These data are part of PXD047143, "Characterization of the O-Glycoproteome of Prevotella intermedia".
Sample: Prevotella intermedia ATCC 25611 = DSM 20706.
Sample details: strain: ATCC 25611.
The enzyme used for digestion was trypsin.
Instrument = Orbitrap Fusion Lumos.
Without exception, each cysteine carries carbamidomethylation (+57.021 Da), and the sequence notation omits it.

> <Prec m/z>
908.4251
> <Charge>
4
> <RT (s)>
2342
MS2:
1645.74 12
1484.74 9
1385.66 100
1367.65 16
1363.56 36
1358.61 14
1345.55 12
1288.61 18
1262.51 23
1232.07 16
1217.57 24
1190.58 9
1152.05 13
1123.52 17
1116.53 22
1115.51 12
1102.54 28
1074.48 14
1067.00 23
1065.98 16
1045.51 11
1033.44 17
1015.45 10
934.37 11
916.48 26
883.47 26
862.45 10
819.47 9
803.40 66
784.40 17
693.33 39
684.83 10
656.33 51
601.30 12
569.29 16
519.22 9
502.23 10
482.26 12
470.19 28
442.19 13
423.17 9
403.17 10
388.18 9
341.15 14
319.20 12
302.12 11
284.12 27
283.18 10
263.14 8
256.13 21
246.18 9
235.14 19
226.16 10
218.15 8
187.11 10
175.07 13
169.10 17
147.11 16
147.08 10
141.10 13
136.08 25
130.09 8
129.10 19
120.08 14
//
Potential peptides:
* SSVNMYDHVNDTPGKPGM[Oxidation]TVVPADGELFSSYTAK 60%
* SSVNMYDHVNDTPGKP[Oxidation]GMTVVPADGELFSSYTAK 25%
* SSVNMYDHVNDTP[Oxidation]GKPGMTVVPADGELFSSYTAK 10%
These differ only in where the modification sits.
Neutral mass: 3629.671 Da
Ions assigned (top candidate):
ion	m/z
immonium F	120.08
y1-H2O	129.10
y1-NH3	130.09
immonium Y	136.08
internal PA-CO	141.10
a2	147.08
y1	147.11
internal PA	169.10
b2	175.07
internal SV	187.11
y2	218.15
internal KP	226.16
b3-H2O	256.13
internal PGK	283.18
internal PAD	284.12
internal PGM[Oxidation]	302.12
y3	319.20
internal PADG	341.15
b4	388.18
internal PGM[Oxidation]T	403.17
internal PADGE	470.19
y4	482.26
internal PGM[Oxidation]TV	502.23
b5	519.22
y5	569.29
internal PGM[Oxidation]TVV	601.30
y6	656.33
y13++	693.33
y7	803.40
y8	916.48
b8	934.37
b9	1033.44
y9	1045.51
y10	1102.54
b21++	1123.52
y11	1217.57
b11	1262.51
y12	1288.61
b12-H2O	1345.55
b12	1363.56
y13-H2O	1367.65
y13	1385.66
y14	1484.74
b15	1645.74